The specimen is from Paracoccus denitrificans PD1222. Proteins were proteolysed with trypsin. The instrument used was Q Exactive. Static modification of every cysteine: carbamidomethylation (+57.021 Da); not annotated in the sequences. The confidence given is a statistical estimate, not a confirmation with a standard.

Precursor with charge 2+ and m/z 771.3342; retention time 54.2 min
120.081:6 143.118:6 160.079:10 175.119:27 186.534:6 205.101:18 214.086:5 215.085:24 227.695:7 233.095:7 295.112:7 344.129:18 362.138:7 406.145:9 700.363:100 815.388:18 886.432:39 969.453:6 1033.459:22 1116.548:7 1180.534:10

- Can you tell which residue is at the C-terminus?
  Arginine, i.e. R.

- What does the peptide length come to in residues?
  The peptide has 13 residues.

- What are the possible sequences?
  MTEFM[Oxidation]ADPAEIDR
Confidence: 0.99

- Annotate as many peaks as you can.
  120.081 -> imm. F; 175.119 -> y1; 205.101 -> a2; 215.085 -> b2-H2O; 233.095 -> b2; 295.112 -> int. FM[Oxidation]; 344.129 -> b3-H2O; 362.138 -> b3; 700.363 -> y6; 815.388 -> y7; 886.432 -> y8; 1033.459 -> y9; 1180.534 -> y10

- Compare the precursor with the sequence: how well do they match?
  m/z calculated: 771.3342. Resulting error: 0.0 ppm.